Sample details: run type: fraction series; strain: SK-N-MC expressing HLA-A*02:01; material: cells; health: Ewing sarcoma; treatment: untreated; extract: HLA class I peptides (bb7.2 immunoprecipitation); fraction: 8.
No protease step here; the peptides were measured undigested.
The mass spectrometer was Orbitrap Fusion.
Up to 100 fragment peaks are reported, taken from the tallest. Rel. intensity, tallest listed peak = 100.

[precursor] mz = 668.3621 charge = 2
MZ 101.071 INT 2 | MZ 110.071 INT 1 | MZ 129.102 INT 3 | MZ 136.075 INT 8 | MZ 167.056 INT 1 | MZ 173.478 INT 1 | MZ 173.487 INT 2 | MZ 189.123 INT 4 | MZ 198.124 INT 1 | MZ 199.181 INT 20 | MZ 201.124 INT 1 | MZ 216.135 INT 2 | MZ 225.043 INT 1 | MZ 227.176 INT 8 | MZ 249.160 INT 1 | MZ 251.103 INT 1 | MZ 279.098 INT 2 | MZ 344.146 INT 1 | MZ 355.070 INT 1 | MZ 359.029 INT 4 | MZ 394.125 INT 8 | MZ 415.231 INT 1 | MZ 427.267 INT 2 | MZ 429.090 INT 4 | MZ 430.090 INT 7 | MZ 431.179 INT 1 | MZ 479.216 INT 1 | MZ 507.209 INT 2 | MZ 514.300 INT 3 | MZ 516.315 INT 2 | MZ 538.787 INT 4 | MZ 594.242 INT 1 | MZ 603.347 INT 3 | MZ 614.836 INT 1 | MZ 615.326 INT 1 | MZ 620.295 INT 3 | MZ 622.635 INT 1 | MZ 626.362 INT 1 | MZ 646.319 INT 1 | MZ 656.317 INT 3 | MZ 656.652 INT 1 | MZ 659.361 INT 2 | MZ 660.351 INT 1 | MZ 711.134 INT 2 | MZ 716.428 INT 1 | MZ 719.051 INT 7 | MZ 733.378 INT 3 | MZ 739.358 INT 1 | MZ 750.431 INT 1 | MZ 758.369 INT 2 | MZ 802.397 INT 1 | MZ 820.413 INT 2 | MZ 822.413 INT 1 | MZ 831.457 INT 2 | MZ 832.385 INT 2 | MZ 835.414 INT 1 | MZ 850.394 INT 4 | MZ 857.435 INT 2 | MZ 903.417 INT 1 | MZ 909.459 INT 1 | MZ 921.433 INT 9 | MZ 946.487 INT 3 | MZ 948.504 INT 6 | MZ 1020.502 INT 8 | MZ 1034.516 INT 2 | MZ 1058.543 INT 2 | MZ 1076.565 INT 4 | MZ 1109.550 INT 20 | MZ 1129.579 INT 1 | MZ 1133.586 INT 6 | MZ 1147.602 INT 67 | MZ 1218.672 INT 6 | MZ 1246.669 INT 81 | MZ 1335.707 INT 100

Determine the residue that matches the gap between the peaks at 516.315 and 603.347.
That is a gap of 87.032, so it matches serine (S) (residue mass 87.032).

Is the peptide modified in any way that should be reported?
No modifications to list.

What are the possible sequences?
IIYDDLSKQAVA 0.99

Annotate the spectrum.
y2 at 189.123; y5 at 516.315; y6 at 603.347; y7 at 716.428; y8 at 831.457; y9 at 946.487; y10 at 1109.550; b2 at 227.176; b5 at 620.295; b6 at 733.378; b7 at 820.413; b8 at 948.504; b9 at 1076.565; b9^2+ at 538.787; b10 at 1147.602; b11 at 1246.669; b7-18 at 802.397; b11-18^2+ at 614.836; b11-17^2+ at 615.326; a2 at 199.181; a11 at 1218.672; p-18^2+ at 659.361; int(SK-18) at 198.124; int(LS) at 201.124; int(SK) at 216.135; int(YD-28) at 251.103; int(YD) at 279.098; int(DDL) at 344.146; int(YDD) at 394.125; int(SKQA) at 415.231; int(KQAV) at 427.267; int(DDLS) at 431.179; int(IYDD) at 507.209; imm Q at 101.071; imm Y at 136.075

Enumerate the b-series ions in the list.
b2, b5, b6, b7, b8, b9, b10 and b11.

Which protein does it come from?
ATP synthase F(1) complex subunit alpha, mitochondrial (ATP5F1A, P25705), residues 309 to 320.

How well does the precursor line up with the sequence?
Against the calculated m/z of 668.3614, the error is +1.1 ppm.